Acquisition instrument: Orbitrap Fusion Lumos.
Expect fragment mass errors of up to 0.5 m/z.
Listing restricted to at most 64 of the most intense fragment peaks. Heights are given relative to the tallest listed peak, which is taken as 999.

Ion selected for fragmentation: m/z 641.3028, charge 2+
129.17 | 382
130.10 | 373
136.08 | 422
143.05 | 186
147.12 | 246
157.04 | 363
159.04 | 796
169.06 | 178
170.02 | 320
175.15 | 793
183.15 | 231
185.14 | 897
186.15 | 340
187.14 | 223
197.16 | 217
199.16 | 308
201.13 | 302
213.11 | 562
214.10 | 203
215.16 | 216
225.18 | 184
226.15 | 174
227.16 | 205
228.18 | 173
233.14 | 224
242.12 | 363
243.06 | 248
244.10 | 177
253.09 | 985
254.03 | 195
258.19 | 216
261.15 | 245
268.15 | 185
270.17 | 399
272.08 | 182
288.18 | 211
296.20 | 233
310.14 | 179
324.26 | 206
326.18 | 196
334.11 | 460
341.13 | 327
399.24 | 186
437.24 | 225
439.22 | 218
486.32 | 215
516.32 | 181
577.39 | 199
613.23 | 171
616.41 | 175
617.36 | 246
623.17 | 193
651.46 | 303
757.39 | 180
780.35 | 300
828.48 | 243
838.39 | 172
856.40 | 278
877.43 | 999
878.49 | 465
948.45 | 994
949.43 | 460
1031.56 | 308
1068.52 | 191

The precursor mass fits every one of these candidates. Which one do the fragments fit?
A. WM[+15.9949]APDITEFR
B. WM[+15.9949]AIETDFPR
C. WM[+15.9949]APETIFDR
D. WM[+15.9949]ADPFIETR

It's C: WM[+15.9949]APETIFDR. Matched fragment ions of the b and y series: 7 for A, 6 for B, 9 for C and 6 for D.

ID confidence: near certain, 99%
Interpreted peaks: 157.04 is y1-H2O, 175.15 is y1, 272.08 is y2-H2O, 326.18 is y5++, 334.11 is b2, 437.24 is y3, 439.22 is y7++, 613.23 is b5-H2O, 651.46 is y5, 780.35 is y6, 877.43 is y7, 878.49 is y7 M+1, 948.45 is y8, 949.43 is y8 M+1